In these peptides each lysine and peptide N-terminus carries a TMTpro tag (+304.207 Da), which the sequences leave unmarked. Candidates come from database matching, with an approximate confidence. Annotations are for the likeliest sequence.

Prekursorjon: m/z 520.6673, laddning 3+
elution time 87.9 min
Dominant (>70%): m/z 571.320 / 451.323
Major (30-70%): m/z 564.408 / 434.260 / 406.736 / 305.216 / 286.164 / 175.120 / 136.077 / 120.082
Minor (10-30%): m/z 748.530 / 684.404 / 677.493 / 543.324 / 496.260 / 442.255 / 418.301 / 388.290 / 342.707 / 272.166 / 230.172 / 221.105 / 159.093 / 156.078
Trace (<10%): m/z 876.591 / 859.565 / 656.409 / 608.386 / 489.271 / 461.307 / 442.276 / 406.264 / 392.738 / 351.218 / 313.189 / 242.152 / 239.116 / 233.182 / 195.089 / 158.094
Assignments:
ion	m/z
y1	451.323
y2	564.408
y3	677.493
y4	748.530
y5	876.591
b1	434.260
b2	571.320
b2++	286.164
b3	684.404
b3++	342.707
b4++	406.736
b5++	442.255
y5-NH3	859.565
a1	406.264
a2	543.324
a3	656.409
internal IQ	242.152
internal IQA	313.189
intact tag	305.216
Potential peptides:
- EHIQALLK (confidence 99%)
Mods: only the fixed ones | Molecular formula: C59[13C]14H124N14[15N]4O18 | Monoisotopic mass: 1558.9692 Da | Bond coverage: 7 of 7 | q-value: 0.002 | Neutral mass: 1558.980 Da

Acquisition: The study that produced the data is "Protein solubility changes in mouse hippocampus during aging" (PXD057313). The sample was taken from Mus musculus. Protease for the digest: trypsin. Run on Orbitrap Exploris 480, fragmented with HCD.